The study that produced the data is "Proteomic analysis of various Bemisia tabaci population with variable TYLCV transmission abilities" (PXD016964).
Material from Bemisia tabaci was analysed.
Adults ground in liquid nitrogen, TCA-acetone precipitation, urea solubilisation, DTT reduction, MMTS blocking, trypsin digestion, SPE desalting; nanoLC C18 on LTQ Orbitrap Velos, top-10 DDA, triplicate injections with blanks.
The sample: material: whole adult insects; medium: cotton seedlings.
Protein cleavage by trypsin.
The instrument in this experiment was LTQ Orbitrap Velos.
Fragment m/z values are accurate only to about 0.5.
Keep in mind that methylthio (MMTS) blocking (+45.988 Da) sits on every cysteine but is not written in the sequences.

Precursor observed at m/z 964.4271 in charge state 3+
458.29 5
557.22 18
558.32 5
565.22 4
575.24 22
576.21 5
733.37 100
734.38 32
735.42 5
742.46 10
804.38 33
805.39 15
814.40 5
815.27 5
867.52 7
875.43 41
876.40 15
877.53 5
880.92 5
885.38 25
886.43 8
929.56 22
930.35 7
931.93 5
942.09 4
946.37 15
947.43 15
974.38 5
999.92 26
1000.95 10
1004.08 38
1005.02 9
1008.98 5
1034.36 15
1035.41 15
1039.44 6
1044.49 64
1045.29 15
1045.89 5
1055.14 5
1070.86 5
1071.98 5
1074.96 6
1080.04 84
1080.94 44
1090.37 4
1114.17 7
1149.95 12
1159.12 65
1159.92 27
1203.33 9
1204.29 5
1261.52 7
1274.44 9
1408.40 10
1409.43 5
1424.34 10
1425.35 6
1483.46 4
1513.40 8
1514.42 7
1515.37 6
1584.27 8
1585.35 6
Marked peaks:
565.22	y5
733.37	y7
804.38	y8
875.43	y9
946.37	y10
1090.37	y12
742.46	y15²⁺
880.92	y17²⁺
929.56	y18²⁺
1004.08	y19²⁺
1039.44	y20²⁺
1074.96	y21²⁺
1159.12	y23²⁺
575.24	b6
814.40	b9
885.38	b10
1034.36	b11
1408.40	b14
1008.98	b20²⁺
1044.49	b21²⁺
1080.04	b22²⁺
1274.44	b26²⁺
1149.95	y23-H2O²⁺
557.22	b6-H2O
999.92	b20-H2O²⁺
1070.86	b22-H2O²⁺
558.32	b6-H2O isotope
576.21	b6 isotope
734.38	y7 isotope
805.39	y8 isotope
876.40	y9 isotope
886.43	b10 isotope
1409.43	b14 isotope
Best hit: SYPAGVPAAACPNYPFCGSAAAPAGYVAR
Confidence in the match: probable, 90%
Modified residues: only the fixed ones | Monoisotopic mass: 2890.2699 Da | Share of listed intensity explained: 72% | Cleavages seen: 14 of 28 | Protein's organism: Bemisia tabaci | Measured neutral mass: 2890.259 Da | Order not fixed by the main ion series: S1-V6, P7-A8, N13-Y14, P15-C17, G18-S19, P23-A24, G25-Y26, V27-R29